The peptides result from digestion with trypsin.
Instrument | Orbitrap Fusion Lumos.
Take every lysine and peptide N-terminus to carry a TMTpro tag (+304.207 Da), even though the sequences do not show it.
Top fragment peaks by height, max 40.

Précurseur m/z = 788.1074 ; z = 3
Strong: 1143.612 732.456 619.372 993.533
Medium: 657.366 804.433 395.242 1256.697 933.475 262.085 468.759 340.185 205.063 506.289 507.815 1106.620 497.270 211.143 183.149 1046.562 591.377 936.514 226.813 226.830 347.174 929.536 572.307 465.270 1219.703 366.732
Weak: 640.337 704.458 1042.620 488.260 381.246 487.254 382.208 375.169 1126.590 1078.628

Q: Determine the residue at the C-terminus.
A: Residue: arginine (R).

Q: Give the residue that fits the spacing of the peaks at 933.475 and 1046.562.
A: Gap: 113.087 | Match: leucine or isoleucine (L/I) | Residue mass: 113.084

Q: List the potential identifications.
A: {"SNLIGM[Oxidation]GILPLEFPQGVTR": 0.99}

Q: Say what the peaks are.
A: 657.366 y6, 804.433 y7 +F, 933.475 y8 +E, 1046.562 y9 +L, 1143.612 y10 +P, 572.307 y10(2+), 1256.697 y11 +L, 506.289 b2 +SN, 619.372 b3 +L, 732.456 b4 +I, 936.514 b6 +GM[Oxidation], 993.533 b7 +G, 1106.620 b8 +I, 1219.703 b9 +L, 640.337 y6-NH3, 1126.590 y10-NH3, 929.536 b7-CH4SO, 1042.620 b8-CH4SO, 591.377 a3, 704.458 a4, 1078.628 a8, 183.149 int. LP-CO, 205.063 int. GM[Oxidation], 211.143 int. LP, 262.085 int. GM[Oxidation]G, 340.185 int. PLE, 375.169 int. IGM[Oxidation]G, 381.246 int. GILP, 382.208 int. PQGV, 487.254 int. PLEF

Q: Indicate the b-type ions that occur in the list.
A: b2, b3, b4, b6, b7, b8 and b9.

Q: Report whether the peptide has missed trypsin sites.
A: None present.